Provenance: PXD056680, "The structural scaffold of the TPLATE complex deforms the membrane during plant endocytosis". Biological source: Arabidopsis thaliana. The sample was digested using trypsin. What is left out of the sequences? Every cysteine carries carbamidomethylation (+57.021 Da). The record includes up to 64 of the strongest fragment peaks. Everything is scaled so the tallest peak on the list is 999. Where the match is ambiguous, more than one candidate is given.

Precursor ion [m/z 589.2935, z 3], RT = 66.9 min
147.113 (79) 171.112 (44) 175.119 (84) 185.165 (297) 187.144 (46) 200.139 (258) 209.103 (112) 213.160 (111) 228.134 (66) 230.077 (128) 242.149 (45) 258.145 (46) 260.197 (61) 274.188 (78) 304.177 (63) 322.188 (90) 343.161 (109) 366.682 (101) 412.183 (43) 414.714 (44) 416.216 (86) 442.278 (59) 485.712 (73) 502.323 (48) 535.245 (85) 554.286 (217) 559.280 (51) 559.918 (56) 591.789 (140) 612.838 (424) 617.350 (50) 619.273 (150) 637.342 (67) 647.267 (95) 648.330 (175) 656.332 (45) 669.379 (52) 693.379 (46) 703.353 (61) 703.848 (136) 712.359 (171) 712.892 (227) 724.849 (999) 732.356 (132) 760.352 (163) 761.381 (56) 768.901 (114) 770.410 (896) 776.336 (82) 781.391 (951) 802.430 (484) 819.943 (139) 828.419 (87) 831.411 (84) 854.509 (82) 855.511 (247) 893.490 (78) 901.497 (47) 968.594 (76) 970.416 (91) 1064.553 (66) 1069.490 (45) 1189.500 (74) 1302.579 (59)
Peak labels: {"y1 +R": 175.119, "y5": 559.280, "y7 +GC": 776.336, "y9 +GH": 970.416, "y9++": 485.712, "y10 +V": 1069.490, "y10++": 535.245, "y11++ +L": 591.789, "y12++ +I": 648.330, "y13++ +Q": 712.359, "y14++ +I": 768.901, "b2 +ND": 230.077, "b3 +I": 343.161, "y13-H2O++": 703.353, "y13-NH3++": 703.848}
ID: NDIQILVGHGCPATDR
Confidence: 99%
Modified residues: only the fixed ones; Monoisotopic mass: 1764.8577 Da; Intensity explained: 16%; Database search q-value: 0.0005; Measured neutral mass: 1764.859 Da; Stretches of unproven order: N1-D2, G8-H9, G10-C11, P12-D15